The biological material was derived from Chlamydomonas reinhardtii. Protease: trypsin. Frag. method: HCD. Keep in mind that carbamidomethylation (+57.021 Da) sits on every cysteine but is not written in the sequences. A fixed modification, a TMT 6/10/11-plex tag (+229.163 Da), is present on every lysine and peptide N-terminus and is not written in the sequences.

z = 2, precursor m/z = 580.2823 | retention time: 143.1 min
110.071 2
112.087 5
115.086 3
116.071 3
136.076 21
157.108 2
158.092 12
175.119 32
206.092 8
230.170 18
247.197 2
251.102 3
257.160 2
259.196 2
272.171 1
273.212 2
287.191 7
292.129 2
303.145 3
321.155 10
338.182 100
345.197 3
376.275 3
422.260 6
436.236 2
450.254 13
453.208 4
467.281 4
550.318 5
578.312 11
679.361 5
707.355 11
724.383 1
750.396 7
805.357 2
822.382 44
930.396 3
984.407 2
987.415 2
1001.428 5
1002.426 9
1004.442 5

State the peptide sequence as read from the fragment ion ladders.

The precursor m/z of 580.2823 at charge 2+ translates to a neutral mass of 1158.550 Da.

y series, read from the C-terminus, beginning at water plus a proton (19.018):
y1 175.119: +156.101 = R
y2 338.182: +163.063 = Y
y3 453.208: +115.026 = D
Delta mass, final y ion to intact peptide (MH+): 706.35 = a stretch that the mass alone does not identify

The b ions, taken from the N-terminus, build up from a proton (1.007):
b1 287.191: +286.184 = G with the terminal +229.16
b2 450.254: +163.063 = Y
b3 578.312: +128.058 = Q
b4 707.355: +129.043 = E
b5 822.382: +115.027 = D
Taking water and the last b ion from MH+ leaves 319.16 = possibly R + Y

Peptide: GYQEDYR | calculated mass: 1158.551 Da.

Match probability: 99%
Ion assignments: 175.119 -> y1 | 338.182 -> y2 | 453.208 -> y3 | 287.191 -> b1 | 450.254 -> b2 | 578.312 -> b3 | 707.355 -> b4 | 822.382 -> b5 | 157.108 -> y1-H2O | 158.092 -> y1-NH3 | 321.155 -> y2-NH3 | 805.357 -> b5-NH3 | 259.196 -> a1 | 422.260 -> a2 | 550.318 -> a3 | 679.361 -> a4 | 292.129 -> int. YQ | 112.087 -> imm(R-NH3) | 136.076 -> imm(Y) | 230.170 -> tag ion